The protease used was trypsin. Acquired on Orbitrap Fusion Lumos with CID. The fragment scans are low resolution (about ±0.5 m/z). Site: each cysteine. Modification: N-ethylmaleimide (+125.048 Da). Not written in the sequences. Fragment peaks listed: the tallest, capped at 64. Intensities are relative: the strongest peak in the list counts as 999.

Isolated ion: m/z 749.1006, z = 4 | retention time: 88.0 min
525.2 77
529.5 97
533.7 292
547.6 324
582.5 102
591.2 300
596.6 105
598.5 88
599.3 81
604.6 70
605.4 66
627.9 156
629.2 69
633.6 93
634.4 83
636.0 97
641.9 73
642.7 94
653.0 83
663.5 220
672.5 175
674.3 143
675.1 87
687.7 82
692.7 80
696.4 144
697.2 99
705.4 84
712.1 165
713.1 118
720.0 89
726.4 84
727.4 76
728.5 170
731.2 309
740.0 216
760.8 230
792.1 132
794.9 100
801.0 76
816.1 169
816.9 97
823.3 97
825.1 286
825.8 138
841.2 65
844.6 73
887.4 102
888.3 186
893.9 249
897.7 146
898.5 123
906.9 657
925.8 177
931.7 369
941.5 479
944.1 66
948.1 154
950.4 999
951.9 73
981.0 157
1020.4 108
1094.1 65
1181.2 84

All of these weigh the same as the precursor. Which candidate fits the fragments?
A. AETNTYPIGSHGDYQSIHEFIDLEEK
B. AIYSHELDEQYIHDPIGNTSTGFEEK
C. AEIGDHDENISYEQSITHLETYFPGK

(C)
Matched b and y fragment ions: 9 for A, 9 for B and 25 for C.

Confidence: confident, 99%
Labelled peaks:
| m/z | ion |
|---|---|
| 547.6 | b(10)(2+) |
| 591.2 | b(11)(2+) |
| 760.8 | y(13)(2+) |
| 825.8 | y(14)(2+) |
| 841.2 | y(7) |
| 906.9 | y(15)(2+) |
| 941.5 | y(16)-H2O(2+) |
| 950.4 | y(16)(2+) |
| 951.9 | b(17)(2+) |
| 1020.4 | b(18)(2+) |